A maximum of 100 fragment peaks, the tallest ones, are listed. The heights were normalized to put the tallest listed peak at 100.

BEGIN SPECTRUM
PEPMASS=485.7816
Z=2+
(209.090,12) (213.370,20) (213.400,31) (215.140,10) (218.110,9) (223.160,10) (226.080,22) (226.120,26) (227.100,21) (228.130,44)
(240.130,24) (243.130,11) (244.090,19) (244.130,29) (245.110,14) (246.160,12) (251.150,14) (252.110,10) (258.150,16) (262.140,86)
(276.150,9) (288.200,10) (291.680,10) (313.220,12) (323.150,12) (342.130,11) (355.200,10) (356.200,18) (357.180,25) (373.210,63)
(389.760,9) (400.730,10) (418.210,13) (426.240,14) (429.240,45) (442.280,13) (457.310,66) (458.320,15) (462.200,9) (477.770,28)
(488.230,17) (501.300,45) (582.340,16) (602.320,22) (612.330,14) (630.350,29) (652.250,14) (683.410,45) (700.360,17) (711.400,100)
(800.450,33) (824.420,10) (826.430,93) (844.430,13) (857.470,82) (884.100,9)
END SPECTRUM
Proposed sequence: LGGLEKPEK (confidence 99%)
Modified residues: none | Formula: C43H75N11O14 | Calculated mass: 969.5495 Da | Error: -0.9 ppm | Intensity explained: 29% | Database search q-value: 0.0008 | From protein: Microsomal triglyceride transfer protein large subunit (Mttp, D4A1W8) | Organism: Rattus norvegicus | Measured neutral mass: 969.549 Da
Identified fragments:
y8 857.470
y3 373.210
y4 501.300
y8++ 429.240
b3 228.130
y7 800.450
y5 630.350
y2-H2O 258.150
y5-H2O 612.330
y3-H2O 355.200
y7++ 400.730
y2 276.150

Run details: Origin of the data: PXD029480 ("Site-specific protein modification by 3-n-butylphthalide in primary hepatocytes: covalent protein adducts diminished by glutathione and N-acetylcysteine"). The specimen is from Rattus norvegicus. Protein cleavage by trypsin. Analysis was carried out on Q Exactive HF-X.